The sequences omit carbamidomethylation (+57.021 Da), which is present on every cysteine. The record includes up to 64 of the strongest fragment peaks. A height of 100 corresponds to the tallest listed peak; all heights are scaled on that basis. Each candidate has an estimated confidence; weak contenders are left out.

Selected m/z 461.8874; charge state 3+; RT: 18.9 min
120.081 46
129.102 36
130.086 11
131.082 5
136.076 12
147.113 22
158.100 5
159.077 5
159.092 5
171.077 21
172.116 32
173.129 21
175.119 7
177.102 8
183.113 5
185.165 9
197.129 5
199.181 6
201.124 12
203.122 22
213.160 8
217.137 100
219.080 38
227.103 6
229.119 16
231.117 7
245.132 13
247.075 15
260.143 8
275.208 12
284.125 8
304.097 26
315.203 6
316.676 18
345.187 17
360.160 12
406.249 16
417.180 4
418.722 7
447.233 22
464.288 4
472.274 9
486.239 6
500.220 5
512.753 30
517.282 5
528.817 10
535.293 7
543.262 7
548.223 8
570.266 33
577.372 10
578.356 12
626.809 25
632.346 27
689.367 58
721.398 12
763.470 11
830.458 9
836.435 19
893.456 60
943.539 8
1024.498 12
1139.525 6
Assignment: MLDMGFGPEMKK (prob. 99%)
Mods: none
Calculated mass: 1382.6397 Da
Precursor error: +0.5 ppm
Bonds covered: 11 of 11
Taxon: Mus musculus
Annotated peaks: 147.113 (y1); 275.208 (y2); 406.249 (y3); 535.293 (y4); 632.346 (y5); 316.676 (y5 2+); 689.367 (y6); 345.187 (y6 2+); 836.435 (y7); 418.722 (y7 2+); 893.456 (y8); 447.233 (y8 2+); 1024.498 (y9); 512.753 (y9 2+); 1139.525 (y10); 570.266 (y10 2+); 626.809 (y11 2+); 245.132 (b2); 360.160 (b3); 548.223 (b5); 129.102 (y1-H2O); 130.086 (y1-NH3); 517.282 (y4-H2O); 217.137 (a2); 201.124 (int(LD-CO)); 219.080 (int(DM-CO)); 227.103 (int(PE)); 229.119 (int(LD)); 247.075 (int(DM)); 260.143 (int(MK)); 284.125 (int(GPE)); 304.097 (int(DMG)); 417.180 (int(LDMG)); 486.239 (int(PEMK)); 120.081 (F immonium)

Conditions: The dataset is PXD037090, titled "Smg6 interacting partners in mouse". The sample was prepared from Mus musculus. Sample details: material: chromatoid body from testis; genotype: Smg6 germ-cell conditional knockout (Ngn3-Cre); extract: DDX4 immunoprecipitation (chromatoid body isolation). Enzyme: trypsin. Which instrument and fragmentation? LTQ Orbitrap Elite and HCD.